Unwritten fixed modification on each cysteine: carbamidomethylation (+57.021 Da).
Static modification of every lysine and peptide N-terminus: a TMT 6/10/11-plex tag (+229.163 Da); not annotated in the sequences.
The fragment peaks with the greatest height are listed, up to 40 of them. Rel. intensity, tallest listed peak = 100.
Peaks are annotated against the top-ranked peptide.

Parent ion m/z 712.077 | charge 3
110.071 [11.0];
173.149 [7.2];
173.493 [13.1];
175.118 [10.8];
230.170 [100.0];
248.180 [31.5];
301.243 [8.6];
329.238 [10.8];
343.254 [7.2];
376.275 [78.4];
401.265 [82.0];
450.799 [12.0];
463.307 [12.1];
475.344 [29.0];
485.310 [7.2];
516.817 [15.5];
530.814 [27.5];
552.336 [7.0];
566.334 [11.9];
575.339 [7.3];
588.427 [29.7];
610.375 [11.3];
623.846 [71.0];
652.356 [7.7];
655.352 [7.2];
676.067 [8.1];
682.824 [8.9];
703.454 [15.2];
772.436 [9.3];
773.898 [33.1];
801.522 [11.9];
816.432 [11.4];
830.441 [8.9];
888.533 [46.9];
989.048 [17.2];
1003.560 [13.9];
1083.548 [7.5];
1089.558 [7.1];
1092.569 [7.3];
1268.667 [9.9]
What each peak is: 376.275 (y1) | 475.344 (y2) | 588.427 (y3) | 703.454 (y4) | 888.533 (y6) | 1003.560 (y7) | 329.238 (b1) | 801.522 (b3) | 401.265 (b3(2+)) | 450.799 (b4(2+)) | 530.814 (b5(2+)) | 566.334 (b6(2+)) | 623.846 (b7(2+)) | 652.356 (b8(2+)) | 773.898 (b10(2+)) | 830.441 (b11(2+)) | 301.243 (a1) | 230.170 (intact tag)
Putative peptide: VKDVCAN(+0.98)GQDLVK, 0.99
Chemical formula: C84[13C]12H163N20[15N]3O28S
Share of listed intensity explained: 72%
Bond coverage: 11 of 12
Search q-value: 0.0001
Protein's organism: Sus scrofa
Observed mass: 2133.209 Da
Stretches of unproven order: K2-D3

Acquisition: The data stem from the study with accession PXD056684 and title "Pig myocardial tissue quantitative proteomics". Material from Sus scrofa domesticus was analysed. Conditions of this sample: strain: Large White; material: myocardial tissue. The sample was digested using trypsin. Fragmentation by HCD; spectra measured on Orbitrap Fusion.